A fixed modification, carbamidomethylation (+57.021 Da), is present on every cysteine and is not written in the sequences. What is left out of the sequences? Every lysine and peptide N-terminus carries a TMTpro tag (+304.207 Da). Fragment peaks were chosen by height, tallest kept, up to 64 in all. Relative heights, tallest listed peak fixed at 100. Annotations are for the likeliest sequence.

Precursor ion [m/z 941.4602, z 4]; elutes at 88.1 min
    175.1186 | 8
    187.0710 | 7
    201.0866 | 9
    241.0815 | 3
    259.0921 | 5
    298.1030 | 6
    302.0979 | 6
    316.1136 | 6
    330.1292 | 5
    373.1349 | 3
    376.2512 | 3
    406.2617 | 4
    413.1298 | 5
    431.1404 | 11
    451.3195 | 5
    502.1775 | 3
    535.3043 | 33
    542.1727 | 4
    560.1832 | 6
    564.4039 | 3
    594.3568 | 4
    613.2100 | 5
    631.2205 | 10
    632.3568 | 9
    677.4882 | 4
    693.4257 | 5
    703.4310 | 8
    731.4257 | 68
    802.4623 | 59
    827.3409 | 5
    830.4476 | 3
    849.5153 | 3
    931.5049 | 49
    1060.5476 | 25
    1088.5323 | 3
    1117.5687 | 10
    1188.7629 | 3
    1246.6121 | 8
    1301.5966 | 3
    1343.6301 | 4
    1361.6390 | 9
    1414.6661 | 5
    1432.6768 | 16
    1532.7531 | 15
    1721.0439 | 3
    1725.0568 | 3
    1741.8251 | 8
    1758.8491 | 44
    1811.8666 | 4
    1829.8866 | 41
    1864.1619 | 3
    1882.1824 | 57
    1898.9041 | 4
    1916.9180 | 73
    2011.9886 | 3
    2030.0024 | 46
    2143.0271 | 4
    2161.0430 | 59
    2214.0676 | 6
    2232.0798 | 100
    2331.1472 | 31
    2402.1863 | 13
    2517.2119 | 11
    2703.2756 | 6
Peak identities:
175.1186 y1
830.4476 y6
1088.5323 y8
1532.7531 y12
1758.8491 y14
1829.8866 y15
1916.9180 y16
2030.0024 y17
2161.0430 y18
2232.0798 y19
2331.1472 y20
2402.1863 y21
2517.2119 y22
2703.2756 y24
406.2617 b1
535.3043 b2
632.3568 b3
731.4257 b4
802.4623 b5
931.5049 b6
1060.5476 b7
1117.5687 b8
1246.6121 b9
1361.6390 b10
1432.6768 b11
1301.5966 y10-NH3
1741.8251 y14-NH3
1811.8666 y15-H2O
1898.9041 y16-H2O
2011.9886 y17-H2O
2143.0271 y18-H2O
2214.0676 y19-H2O
1343.6301 b10-H2O
1414.6661 b11-H2O
703.4310 a4
187.0710 int(EG)
201.0866 int(AE)
241.0815 int(EE-H2O)
259.0921 int(EE)
298.1030 int(EEG-H2O)
302.0979 int(GED)
316.1136 int(EEG)
330.1292 int(AEE)
373.1349 int(GEDA)
431.1404 int(EGED)
Sequence: TEPVAEEGEDAVAMLSAPETLTEEEQEELRR
Chance of being right: 99%
Also possible: none
Calculated mass: 3761.8114 Da; Species: Rattus norvegicus; Measured neutral mass: 3761.812 Da; Residues the ladder does not order: P18-E19, T20-E23, Q26-R30

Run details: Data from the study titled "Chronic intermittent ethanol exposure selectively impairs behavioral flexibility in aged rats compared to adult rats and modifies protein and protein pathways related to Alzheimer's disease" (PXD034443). Origin (species): Rattus norvegicus. Recorded for this sample: material: hippocampus; time: aged (70 weeks old at start); tmt mix: ethanol gavage and water gavage rats; fraction: 23. Protease for the digest: trypsin. These spectra were measured on Q Exactive HF.